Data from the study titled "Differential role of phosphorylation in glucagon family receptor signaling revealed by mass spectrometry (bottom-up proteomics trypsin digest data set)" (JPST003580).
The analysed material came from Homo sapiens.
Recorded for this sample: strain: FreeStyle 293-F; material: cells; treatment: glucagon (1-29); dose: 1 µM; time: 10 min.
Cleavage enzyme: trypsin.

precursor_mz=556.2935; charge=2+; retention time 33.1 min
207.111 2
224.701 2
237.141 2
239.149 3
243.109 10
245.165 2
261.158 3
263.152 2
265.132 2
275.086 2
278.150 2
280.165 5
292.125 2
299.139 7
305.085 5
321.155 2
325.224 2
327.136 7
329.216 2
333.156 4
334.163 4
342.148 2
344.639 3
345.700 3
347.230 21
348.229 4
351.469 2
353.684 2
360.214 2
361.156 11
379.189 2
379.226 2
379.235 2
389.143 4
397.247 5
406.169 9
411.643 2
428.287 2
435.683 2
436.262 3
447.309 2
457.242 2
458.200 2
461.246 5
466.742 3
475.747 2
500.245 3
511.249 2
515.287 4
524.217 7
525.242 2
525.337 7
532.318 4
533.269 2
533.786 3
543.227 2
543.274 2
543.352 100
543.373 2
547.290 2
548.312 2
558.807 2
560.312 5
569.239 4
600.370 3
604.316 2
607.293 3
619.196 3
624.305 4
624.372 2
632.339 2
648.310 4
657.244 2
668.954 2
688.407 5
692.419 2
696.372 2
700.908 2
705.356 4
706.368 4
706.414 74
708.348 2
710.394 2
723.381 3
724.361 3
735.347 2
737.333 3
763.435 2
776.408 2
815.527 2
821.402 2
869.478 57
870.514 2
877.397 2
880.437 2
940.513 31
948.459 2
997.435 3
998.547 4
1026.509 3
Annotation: y3 (347.230) | y5 (543.352) | y6 (706.414) | y7 (869.478) | y8 (940.513) | b3 (243.109) | b4 (406.169) | b5 (569.239) | y3-H2O (329.216) | y4-H2O (428.287) | y5-H2O (525.337) | y6-H2O (688.407) | precursor-H2O^2 (547.290) | internal YY-CO (299.139) | internal YY (327.136) | internal PVTV (397.247)
Assignment: [+57.0215]-GGAYYPVTVK - likely
Measured neutral mass: 1110.572 Da